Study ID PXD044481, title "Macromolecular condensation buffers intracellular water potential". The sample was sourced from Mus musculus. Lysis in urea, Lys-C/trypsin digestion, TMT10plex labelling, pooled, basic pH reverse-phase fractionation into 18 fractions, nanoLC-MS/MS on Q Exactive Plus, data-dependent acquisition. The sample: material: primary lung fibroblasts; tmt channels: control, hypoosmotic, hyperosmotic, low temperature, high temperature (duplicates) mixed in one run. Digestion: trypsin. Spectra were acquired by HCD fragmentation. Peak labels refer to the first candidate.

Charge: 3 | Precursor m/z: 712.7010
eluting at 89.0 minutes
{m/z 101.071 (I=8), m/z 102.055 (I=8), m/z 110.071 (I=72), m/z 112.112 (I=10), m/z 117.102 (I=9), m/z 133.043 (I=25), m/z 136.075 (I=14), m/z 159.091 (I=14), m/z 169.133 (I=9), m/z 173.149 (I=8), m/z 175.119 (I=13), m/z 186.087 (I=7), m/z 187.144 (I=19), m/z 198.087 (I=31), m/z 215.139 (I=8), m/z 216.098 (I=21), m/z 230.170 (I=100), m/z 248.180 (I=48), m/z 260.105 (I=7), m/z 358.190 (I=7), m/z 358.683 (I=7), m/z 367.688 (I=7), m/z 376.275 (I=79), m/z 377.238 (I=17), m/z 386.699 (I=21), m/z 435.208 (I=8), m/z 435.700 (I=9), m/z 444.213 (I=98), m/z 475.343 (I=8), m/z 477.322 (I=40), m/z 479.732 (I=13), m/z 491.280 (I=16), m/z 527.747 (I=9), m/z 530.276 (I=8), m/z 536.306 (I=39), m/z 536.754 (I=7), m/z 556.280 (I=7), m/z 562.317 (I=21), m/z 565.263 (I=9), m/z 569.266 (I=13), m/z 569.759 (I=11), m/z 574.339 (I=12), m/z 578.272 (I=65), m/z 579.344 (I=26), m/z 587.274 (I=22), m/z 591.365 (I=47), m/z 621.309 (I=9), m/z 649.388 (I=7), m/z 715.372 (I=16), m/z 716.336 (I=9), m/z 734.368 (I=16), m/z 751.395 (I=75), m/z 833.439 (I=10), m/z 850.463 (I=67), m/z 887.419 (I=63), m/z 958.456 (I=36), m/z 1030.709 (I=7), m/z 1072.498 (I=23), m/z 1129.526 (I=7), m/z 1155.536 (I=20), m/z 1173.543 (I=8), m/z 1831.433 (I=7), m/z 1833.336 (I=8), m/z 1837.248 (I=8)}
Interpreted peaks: 376.28 y1, 477.32 y2, 591.37 y3, 751.40 y4, 850.46 y5, 377.24 b1, 491.28 b2, 562.32 b3, 715.37 b4, 358.19 b4++, 386.70 b5++, 887.42 b6, 444.21 b6++, 958.46 b7, 479.73 b7++, 1072.50 b8, 536.75 b8++, 1173.54 b9, 587.27 b9++, 574.34 y3-NH3, 734.37 y4-NH3, 367.69 y4-NH3++, 833.44 y5-NH3, 435.21 b6-H2O++, 435.70 b6-NH3++, 527.75 b8-H2O++, 1155.54 b9-H2O, 578.27 b9-H2O++, 186.09 int. NA, 187.14 int. TI-CO, 198.09 int. NT-H2O, 215.14 int. TI, 216.10 int. NT, 260.11 int. VC(+57.02), 110.07 immonium H, 133.04 immonium C(cam), 230.17 tag ion
Candidate sequences:
1) (+229.16)-FNAH(+15.99)GDANTIVC(+57.02)NTK(+229.16)	90%
Molecular formula: C85[13C]8H148N24[15N]2O29S
Matched intensity: 77%
Bonds covered: 14 of 14
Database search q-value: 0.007
Source protein: Galectin-1 (Lgals1, P16045)
Protein positions: 50-64